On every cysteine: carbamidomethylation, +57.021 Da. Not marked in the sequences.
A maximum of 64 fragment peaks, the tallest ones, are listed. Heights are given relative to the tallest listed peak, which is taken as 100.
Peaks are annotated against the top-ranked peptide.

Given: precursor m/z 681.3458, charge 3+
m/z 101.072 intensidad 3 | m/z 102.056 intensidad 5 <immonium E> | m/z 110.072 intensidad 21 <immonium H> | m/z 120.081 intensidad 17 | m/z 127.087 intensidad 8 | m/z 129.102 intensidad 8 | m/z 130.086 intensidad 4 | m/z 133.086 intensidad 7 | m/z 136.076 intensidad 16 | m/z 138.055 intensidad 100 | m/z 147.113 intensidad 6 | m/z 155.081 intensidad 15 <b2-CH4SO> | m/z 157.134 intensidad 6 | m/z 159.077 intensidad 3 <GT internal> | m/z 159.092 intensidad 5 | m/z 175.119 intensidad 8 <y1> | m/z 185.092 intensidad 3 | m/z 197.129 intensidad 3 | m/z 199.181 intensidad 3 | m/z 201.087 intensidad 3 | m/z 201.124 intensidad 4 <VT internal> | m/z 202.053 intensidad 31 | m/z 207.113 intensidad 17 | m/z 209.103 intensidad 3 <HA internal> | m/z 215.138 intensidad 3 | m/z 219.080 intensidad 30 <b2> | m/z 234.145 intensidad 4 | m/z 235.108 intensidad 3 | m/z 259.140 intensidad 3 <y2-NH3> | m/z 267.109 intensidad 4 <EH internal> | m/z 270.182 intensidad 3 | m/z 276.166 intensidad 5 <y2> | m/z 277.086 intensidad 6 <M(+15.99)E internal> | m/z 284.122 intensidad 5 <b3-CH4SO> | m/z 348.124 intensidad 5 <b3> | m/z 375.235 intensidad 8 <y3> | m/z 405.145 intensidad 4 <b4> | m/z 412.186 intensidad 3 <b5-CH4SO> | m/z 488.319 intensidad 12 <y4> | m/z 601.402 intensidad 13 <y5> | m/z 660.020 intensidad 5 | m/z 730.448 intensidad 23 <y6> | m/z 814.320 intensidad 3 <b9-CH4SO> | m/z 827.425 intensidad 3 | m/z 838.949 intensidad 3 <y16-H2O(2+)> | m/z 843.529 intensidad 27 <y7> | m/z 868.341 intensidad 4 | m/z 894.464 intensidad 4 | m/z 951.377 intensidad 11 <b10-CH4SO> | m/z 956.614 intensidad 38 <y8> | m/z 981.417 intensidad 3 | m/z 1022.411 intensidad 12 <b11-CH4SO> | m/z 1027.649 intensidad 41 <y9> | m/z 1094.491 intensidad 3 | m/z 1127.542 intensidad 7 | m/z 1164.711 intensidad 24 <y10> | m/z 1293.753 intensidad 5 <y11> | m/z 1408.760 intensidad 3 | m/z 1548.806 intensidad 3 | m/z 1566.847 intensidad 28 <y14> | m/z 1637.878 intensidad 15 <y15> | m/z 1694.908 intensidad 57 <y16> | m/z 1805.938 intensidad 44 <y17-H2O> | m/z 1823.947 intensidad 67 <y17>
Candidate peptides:
  AM(+15.99)EGAGTDEHALIEILVTR (firm)
Molecular formula: C86H144N24O31S
Calculated monoisotopic mass: 2041.0150 Da
Precursor error: +0.3 ppm
Matched intensity: 66%
Bonds covered: 15 of 18
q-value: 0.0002
Organism: Danio rerio
Neutral mass: 2041.016 Da

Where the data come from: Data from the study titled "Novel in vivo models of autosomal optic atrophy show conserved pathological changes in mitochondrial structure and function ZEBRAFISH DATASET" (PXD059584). The sample originates from Danio rerio. Conditions of this sample: material: larval heads. Cleaved with trypsin. The measurements were made on Q Exactive. Multiply charged fragments may be listed at their singly charged m/z, since the data were charge-deconvoluted.